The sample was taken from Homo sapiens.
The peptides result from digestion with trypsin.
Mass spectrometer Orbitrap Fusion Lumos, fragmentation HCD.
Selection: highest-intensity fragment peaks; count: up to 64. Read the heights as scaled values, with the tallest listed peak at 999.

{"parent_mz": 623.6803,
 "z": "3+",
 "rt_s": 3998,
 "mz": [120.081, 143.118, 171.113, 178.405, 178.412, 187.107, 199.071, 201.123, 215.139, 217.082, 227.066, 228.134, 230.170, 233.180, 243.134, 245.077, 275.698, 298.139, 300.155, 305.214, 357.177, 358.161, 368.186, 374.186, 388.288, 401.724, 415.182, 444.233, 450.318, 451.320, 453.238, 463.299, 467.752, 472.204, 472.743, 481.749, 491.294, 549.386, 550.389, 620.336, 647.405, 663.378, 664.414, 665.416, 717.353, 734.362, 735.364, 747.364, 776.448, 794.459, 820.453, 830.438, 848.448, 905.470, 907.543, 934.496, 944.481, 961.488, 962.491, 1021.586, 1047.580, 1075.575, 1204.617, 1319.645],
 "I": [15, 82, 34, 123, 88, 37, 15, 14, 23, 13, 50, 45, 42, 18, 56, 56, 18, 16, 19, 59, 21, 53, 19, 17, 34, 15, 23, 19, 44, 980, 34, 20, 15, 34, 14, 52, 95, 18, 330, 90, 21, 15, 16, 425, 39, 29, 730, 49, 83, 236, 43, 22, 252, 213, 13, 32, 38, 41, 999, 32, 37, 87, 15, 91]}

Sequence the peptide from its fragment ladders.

For precursor m/z 623.6803 and charge 3+: neutral mass 1868.019 Da.

From the C-terminus, the y series, with water plus one proton (19.018) as its origin:
y1 451.320: +432.302 = K(+304.21)
y2 550.389: +99.069 = V
y3 665.416: +115.027 = D
y4 794.459: +129.043 = E
y5 907.543: +113.084 = L/I
y ion 1021.586: +114.043 = a gap consistent with N, or G + G
Delta mass, final y ion to intact peptide (MH+): 847.44 = unidentified residues

The b-ion series, read from the N-terminus, with a start of 1.007 (one proton):
b1 491.294: +490.287 = W with the terminal +304.21
b2 620.336: +129.042 = E
b3 735.364: +115.028 = D
b4 848.448: +113.084 = L/I
b5 905.470: +57.022 = G
b6 962.491: +57.021 = G
b7 1075.575: +113.084 = L/I
b8 1204.617: +129.042 = E
b9 1319.645: +115.028 = D
Subtract the last b ion from the whole peptide (MH+, less water): 531.37 = possibly K(+304.21) + V

The matched peptide reads [+304.2071]-WEDIGGLEDVK[+304.2071] and has a calculated mass of 1868.018 Da. Telling L from I takes more than these masses.

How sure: near certain, 99%
Annotated peaks:
b6	962.491
y1	451.320
b3	735.364
y3	665.416
y2	550.389
b4	848.448
y4	794.459
b5	905.470
b1	491.294
b9	1319.645
b2	620.336
b7	1075.575
y4-18	776.448
int IG-28	143.118
whole tag	305.214
int LE	243.134
int ED	245.077
int EDI	358.161
int ED-18	227.066
int IGG	228.134
a4	820.453
b3-18	717.353
b6-18	944.481
a7	1047.580
int IG	171.113
y7	1021.586
a6	934.496
int LE-28	215.139
int EDIG	415.182
b4-18	830.438
y3-18	647.405
int GGLE	357.177
a1	463.299
int GLE	300.155
y2^2	275.698
b8	1204.617
y5	907.543
int ED-28	217.082